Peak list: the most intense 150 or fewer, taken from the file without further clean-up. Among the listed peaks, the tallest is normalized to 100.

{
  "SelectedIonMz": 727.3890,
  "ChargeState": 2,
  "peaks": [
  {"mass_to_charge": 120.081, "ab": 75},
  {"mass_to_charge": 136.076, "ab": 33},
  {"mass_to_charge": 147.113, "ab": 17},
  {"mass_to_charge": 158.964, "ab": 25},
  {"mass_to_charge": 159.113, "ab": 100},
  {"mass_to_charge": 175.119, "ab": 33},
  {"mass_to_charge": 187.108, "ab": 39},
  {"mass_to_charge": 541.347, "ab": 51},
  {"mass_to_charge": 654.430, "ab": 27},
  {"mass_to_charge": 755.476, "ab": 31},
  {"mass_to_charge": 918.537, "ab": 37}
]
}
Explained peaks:
175.119: y1 +R
541.347: y5
654.430: y6 +L
755.476: y7 +T
918.537: y8 +Y
187.108: b2 +SV
159.113: a2
120.081: imm F
136.076: imm Y
Peptide call: SVSDFYTLPVGIR (very strong, 99%)
PTMs: none; Formula: C67H104N16O20; Calculated mass: 1452.7613 Da; Matched intensity: 91%; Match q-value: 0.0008; Precursor neutral mass: 1452.763 Da; Cleavage: one end was not made by the enzyme; Order not shown by the fragments: S1-V2, S3-F5, P9-I12

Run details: In terms of species, the sample is from Rattus norvegicus. Conditions of this sample: method: nanoLC-MS/MS, data-dependent acquisition, label-free. Cleavage enzyme: trypsin.